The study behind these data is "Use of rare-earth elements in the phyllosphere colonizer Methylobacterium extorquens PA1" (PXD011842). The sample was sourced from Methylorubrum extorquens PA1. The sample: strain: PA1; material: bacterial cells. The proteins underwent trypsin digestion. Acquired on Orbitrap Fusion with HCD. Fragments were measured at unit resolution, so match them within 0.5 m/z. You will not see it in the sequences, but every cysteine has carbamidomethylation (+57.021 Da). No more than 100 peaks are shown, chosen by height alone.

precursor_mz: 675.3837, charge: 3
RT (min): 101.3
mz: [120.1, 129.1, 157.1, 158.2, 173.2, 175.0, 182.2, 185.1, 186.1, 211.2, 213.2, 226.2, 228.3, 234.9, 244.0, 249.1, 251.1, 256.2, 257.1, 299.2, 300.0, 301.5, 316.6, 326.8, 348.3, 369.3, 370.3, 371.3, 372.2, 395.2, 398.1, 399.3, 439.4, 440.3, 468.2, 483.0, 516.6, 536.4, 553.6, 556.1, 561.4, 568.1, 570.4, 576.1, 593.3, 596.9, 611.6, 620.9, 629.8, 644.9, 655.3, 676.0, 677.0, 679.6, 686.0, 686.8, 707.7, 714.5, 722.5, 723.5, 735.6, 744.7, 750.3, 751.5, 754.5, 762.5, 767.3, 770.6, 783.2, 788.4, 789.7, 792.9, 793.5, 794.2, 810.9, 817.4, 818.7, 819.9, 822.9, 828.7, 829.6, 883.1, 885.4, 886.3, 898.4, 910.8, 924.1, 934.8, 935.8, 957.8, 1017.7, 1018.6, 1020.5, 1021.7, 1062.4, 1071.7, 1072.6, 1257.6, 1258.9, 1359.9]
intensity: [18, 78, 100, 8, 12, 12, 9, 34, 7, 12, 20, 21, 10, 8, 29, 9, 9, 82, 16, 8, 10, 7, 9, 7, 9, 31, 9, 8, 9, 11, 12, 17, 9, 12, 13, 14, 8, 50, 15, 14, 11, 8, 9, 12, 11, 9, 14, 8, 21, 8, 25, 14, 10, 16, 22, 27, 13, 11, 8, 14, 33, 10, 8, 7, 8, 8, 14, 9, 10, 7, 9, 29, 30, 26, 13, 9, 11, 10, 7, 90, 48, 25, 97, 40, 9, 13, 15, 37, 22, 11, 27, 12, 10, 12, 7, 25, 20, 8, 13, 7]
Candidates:
1. (+43.01)-LVLADVLWHVQATYKPK, probability 85%
2. anything else, probability 15%
PTMs: carbamylation on the N-terminus
Calculated monoisotopic mass: 2023.1255 Da
Error: +1.9 ppm
Species: Methylorubrum extorquens
Measured neutral mass: 2023.129 Da
Order taken from the database: V6-L7, H9-Y14, P16-K17
Annotated peaks: y2 +PK (244.0), y3 +K (372.2), y9 (1071.7), y9^2+ (536.4), y10 +W (1257.6), y10^2+ (629.8), y12^2+ +VL (735.6), y13^2+ +D (792.9), y14^2+ +A (828.7), y15^2+ +L (885.4), y16^2+ +V (934.8), b1 +(+43.01)-L (157.1), b2 +V (256.2), b3 +L (369.3), b3^2+ (185.1), b4 +A (440.3), b7 +DVL (767.3), y2-18 (226.2), a2 (228.3), a1 or y1-18 (129.1), y8^2+ or b8-18^2+ (468.2), y11^2+ or b12-18^2+ (686.0), b3 M+1 (370.3), y9 M+1 (1072.6)